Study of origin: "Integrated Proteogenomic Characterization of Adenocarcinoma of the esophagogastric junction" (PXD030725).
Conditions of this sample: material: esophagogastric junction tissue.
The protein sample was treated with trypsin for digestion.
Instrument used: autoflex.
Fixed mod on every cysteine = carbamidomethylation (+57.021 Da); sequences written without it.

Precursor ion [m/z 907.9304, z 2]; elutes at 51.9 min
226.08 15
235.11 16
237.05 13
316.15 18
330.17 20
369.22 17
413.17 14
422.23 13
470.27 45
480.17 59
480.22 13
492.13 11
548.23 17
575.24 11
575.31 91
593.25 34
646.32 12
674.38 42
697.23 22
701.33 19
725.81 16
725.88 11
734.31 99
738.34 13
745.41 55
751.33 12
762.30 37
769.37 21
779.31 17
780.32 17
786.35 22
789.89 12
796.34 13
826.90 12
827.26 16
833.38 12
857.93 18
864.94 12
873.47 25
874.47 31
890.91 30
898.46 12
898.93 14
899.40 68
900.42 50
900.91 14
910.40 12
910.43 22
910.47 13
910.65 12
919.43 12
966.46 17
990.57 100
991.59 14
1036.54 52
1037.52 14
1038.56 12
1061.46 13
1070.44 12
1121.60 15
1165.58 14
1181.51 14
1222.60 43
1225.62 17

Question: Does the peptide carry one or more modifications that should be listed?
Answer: None to report.

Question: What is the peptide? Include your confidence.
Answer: YNSDLGEYQAVTELGR
Conf.: confident

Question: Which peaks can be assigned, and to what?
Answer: y5 at 575.31 | precursor-NH3 2+ at 899.40 | b4 at 480.17 | y7 at 745.41 | y9 at 1036.54 | y11 at 1222.60 | y6 at 674.38 | b7-NH3 at 762.30 | b5 at 593.25 | y8 at 873.47 | y14 2+ at 769.37 | b7 at 779.31 | precursor-H2O 2+ at 898.93 | y10 at 1165.58 | b9 at 1070.44 | b5-H2O at 575.24